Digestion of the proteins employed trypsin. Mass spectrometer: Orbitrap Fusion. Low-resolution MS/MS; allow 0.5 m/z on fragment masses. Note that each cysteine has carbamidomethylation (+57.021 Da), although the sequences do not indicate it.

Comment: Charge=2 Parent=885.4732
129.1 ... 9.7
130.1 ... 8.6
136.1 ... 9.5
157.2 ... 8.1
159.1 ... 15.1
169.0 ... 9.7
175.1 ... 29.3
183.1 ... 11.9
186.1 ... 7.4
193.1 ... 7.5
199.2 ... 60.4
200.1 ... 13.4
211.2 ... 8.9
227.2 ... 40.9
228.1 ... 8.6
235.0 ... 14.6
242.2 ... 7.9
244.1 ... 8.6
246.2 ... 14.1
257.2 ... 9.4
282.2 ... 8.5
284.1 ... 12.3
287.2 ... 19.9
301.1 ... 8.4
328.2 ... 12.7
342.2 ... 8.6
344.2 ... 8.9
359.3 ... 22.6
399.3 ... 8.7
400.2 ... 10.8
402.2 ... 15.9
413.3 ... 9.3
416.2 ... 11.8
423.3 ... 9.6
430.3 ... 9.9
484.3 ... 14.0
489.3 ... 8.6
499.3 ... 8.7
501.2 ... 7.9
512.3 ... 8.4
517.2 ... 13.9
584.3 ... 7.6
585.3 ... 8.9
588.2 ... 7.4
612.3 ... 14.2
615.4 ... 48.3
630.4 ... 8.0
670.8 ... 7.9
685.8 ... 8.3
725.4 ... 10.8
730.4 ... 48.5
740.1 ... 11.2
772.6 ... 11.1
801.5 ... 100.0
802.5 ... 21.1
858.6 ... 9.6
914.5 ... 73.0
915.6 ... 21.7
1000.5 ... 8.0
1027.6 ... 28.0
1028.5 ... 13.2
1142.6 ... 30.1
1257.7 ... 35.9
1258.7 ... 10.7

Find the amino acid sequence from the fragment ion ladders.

Taking the precursor at m/z 885.4732 with its charge of 2+, we get a neutral mass of 1768.932 Da.

Reading the y ions from the C-terminus, with water plus a proton (19.018) as the start:
y1 175.1: +156.1 = R
y2 246.2: +71.1 = A
y3 359.3: +113.1 = L/I
y4 430.3: +71.0 = A
y5 501.2: +70.9 = A
y6 615.4: +114.2 = N
y7 730.4: +115.0 = D
y8 801.5: +71.1 = A
y9 914.5: +113.0 = L/I
y10 1027.6: +113.1 = L/I
y11 1142.6: +115.0 = D
y12 1257.7: +115.1 = D
Taking the last y ion from MH+ leaves 512.2 = a stretch that the mass alone does not identify

From a start of one proton (1.007), the b ions read from the N-terminal end:
b2 227.2: +226.2 = a gap that fits E + P, or L/I + L/I (order open)
b3 328.2: +101.0 = T

The complement of y 1257.7 lies 185.0 from b 328.2: a gap that fits A + N, or G + K/Q (order open)

So far the sequence reads [226.2 Da]T[185.0 Da]DDLLADNAALAR, with masses in place of the unread parts. Leu and Ile weigh the same, so both are written L.

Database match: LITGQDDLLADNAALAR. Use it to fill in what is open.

226.2 Da is LI, whose residues add up to 226.168.
185.0 Da is GQ, whose residues add up to 185.080.
Total: 1768.932 Da calculated, 1768.932 Da from the precursor.

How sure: very high, 99%
Ion assignments:
157.2  y1-H2O+
175.1  y1+
199.2  a2+
227.2  b2+
246.2  y2+
328.2  b3+
342.2  y3-NH3+
359.3  y3+
413.3  y4-NH3+
430.3  y4+
484.3  y5-NH3+
501.2  y5+
615.4  y6+
725.4  b7-H2O+
730.4  y7+
772.6  y15++
801.5  y8+
802.5  y8+ iso1
914.5  y9+
915.6  y9+ iso1
1027.6  y10+
1028.5  y10+ iso1
1142.6  y11+
1257.7  y12+
1258.7  y12+ iso1